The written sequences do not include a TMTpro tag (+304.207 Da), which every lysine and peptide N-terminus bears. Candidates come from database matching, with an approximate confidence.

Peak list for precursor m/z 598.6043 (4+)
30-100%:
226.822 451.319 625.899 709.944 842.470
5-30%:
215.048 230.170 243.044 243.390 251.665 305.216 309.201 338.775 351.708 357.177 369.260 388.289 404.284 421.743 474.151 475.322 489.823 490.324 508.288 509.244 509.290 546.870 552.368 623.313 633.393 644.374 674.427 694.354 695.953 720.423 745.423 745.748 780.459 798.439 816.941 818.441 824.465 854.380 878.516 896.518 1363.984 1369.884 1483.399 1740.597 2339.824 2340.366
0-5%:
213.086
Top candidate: KIEITGPAMPTEVQLR
Posterior probability: 99%
Modified residues: only the fixed ones | Elemental formula: C94[13C]14H185N23[15N]4O30S | Calculated mass: 2390.3852 Da | Precursor error: +1.2 ppm | Share of listed intensity explained: 36% | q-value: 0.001 | Source protein: DUF4097 domain-containing protein (Bd2093, Q6MLC0) | Location: 106-121
What each peak is:
  625.90 b6++
  842.47 y7
  709.94 b8++
  490.32 b3++
  674.43 b7++
  305.22 cleaved tag
  745.42 y6
  546.87 b4++
  421.74 y7++
  644.37 y5
  357.18 int. EVQ
  369.26 b1++
  824.47 y7-H2O

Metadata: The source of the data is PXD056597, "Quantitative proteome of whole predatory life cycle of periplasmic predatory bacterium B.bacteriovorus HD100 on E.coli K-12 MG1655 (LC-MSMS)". The origin of the sample is Bdellovibrio bacteriovorus HD100. Conditions of this sample: strain: HD100 and K-12 MG1655; material: cell pellet; genotype: wild type; medium: Ca/HEPES buffer. Proteins were digested with trypsin. Data acquired on Orbitrap Fusion Lumos.